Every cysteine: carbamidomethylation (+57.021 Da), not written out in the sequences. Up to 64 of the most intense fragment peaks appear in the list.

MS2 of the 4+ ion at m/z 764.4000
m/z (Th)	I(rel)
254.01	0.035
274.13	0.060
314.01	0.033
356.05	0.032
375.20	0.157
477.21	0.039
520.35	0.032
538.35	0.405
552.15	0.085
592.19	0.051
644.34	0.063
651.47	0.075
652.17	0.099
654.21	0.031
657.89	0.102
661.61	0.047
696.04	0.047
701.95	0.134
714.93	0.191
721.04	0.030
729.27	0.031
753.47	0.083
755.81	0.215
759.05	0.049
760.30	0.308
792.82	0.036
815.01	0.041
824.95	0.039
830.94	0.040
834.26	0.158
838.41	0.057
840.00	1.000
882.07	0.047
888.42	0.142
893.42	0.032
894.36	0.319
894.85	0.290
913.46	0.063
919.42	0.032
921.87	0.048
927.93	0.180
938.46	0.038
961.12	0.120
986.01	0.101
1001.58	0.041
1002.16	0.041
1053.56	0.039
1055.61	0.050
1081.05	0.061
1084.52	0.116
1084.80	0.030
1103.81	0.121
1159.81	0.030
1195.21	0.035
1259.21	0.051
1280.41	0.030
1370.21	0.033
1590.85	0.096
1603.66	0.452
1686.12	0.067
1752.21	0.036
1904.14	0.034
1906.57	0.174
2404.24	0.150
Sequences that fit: {"WLYHEILEPGVLVHVSETGDELYTVR": "99%"}
PTMs: none; Calculated mass: 3053.5498 Da; Error: +6.9 ppm; Share of listed intensity explained: 59%; Bonds covered: 13 of 25; Protein match: Sulfite reductase, dissimilatory-type, subunit beta (dsrB, A0A975GSN7); Residues: 41-66
Assigned peaks: y2 at 274.13; y3 at 375.20; y4 at 538.35; y5 at 651.47; y9 at 1053.56; y13 2+ at 753.47; y18 2+ at 986.01; y18 3+ at 657.89; y24 3+ at 919.42; b5 at 729.27; b8 at 1084.52; b15 2+ at 893.42; b17 2+ at 1001.58; b18 3+ at 701.95; b19 2+ at 1081.05; b21 at 2404.24; b22 2+ at 1259.21; b22 3+ at 840.00; b23 3+ at 894.36; b25 3+ at 961.12; y4-H2O at 520.35; b19-H2O 3+ at 714.93; b23-H2O 3+ at 888.42; y18-NH3 3+ or y18-H2O 3+ at 652.17; b24 3+ or b16-H2O 2+ at 927.93; precursor-H2O 4+ at 760.30

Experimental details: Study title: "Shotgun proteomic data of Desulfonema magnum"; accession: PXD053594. Sampled organism(s): Desulfonema magnum str. Montpellier. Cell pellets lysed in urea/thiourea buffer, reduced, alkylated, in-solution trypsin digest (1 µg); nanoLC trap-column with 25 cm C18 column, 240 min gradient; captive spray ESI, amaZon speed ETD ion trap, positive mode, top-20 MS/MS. The sample: material: cells; medium: phenylacetate; extract: whole-cell lysate, in-solution tryptic digest (shotgun). The digestion used trypsin. Instrument for these spectra: Bruker Daltonics amaZon series. Fragment masses are of low resolution, good to about 0.5 m/z.